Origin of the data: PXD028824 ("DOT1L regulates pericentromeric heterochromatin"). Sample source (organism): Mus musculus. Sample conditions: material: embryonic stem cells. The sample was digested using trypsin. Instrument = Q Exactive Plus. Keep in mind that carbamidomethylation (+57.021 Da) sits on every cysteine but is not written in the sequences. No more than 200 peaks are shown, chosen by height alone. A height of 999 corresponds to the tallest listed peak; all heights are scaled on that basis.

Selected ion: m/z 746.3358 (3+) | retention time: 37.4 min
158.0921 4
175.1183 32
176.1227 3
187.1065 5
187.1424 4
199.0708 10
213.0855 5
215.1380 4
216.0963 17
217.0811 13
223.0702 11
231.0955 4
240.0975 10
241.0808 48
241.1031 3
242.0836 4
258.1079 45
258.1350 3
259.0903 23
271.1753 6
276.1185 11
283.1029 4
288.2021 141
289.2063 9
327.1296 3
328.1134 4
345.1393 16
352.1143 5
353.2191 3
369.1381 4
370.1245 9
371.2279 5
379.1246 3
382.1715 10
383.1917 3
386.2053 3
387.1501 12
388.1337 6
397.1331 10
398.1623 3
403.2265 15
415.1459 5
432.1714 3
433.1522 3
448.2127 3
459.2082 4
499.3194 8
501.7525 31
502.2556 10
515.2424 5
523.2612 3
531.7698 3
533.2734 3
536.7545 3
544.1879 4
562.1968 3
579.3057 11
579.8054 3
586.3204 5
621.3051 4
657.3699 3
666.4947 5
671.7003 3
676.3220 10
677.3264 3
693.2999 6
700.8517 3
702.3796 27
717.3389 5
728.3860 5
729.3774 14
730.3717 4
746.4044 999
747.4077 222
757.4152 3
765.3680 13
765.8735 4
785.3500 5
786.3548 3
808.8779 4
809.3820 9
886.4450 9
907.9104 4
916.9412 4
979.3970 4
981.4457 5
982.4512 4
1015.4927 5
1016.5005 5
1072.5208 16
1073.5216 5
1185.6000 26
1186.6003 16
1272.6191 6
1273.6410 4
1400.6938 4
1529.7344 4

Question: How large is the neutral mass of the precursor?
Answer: (m/z − 1.00728) × 3 = 2235.986 Da.

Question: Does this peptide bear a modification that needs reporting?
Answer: No, none to report.

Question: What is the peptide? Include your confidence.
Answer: KLEKEEEEGISQESSEEEQ (confidence 0.99)

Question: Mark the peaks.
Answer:
  276.1185 y2
  371.2279 b3
  499.3194 b4
  757.4152 b6
  886.4450 b7
  1015.4927 b8
  1072.5208 b9
  536.7545 b9 2+
  1185.6000 b10
  1272.6191 b11
  1400.6938 b12
  700.8517 b12 2+
  1529.7344 b13
  765.3680 b13 2+
  808.8779 b14 2+
  916.9412 b16 2+
  981.4457 b17 2+
  258.1079 y2-H2O
  259.0903 y2-NH3
  387.1501 y3-H2O
  388.1337 y3-NH3
  353.2191 b3-H2O
  907.9104 b16-H2O 2+
  327.1296 int SQE-H2O
  345.1393 int SQE
  386.2053 int GISQ
  432.1714 int SQES
  765.8735 b13 2+ isotope
  1016.5005 b8 isotope
  1073.5216 b9 isotope
  1186.6003 b10 isotope

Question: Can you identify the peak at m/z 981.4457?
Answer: m/z 981.4457 is due to b17 2+, that is, the first 17 residues (KLEKEEEEGISQESSEE), charge 2+.